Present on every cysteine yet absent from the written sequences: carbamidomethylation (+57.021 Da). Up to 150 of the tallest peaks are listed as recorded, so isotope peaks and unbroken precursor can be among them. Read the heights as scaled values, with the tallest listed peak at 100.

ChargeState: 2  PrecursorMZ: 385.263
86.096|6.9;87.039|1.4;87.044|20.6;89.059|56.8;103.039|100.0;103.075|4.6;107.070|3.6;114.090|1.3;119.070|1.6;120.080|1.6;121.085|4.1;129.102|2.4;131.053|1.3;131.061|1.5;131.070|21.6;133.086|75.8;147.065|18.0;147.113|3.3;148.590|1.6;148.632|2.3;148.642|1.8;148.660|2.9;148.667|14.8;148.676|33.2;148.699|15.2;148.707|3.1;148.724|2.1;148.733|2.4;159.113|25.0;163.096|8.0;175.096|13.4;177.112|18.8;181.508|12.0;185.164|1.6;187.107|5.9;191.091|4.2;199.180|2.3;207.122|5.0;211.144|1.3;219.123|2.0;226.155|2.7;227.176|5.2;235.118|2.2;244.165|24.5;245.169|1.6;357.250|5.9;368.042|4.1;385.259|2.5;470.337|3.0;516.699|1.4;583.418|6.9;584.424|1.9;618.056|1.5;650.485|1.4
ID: SVILLPK (confidence 0.80)
Measured neutral mass: 768.511 Da
Assignments: a2 (159.113); y2 (244.165); y5 (583.418); imm L/I (86.096); b2 (187.107); y3 (357.250); y1 (147.113); y4 (470.337); y2-18 (226.155); y1-18 (129.102); y5 M+1 (584.424); y2 M+1 (245.169)

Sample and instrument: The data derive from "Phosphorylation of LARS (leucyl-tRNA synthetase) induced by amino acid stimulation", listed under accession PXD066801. Sample: Homo sapiens. Sample conditions: strain: HEK293T; material: cells; genotype: overexpression of FLAG-tagged LARS; extract: anti-FLAG affinity purification, in-gel digest of LARS band. Peptides were generated by digestion with trypsin. MS/MS acquired on Orbitrap Eclipse.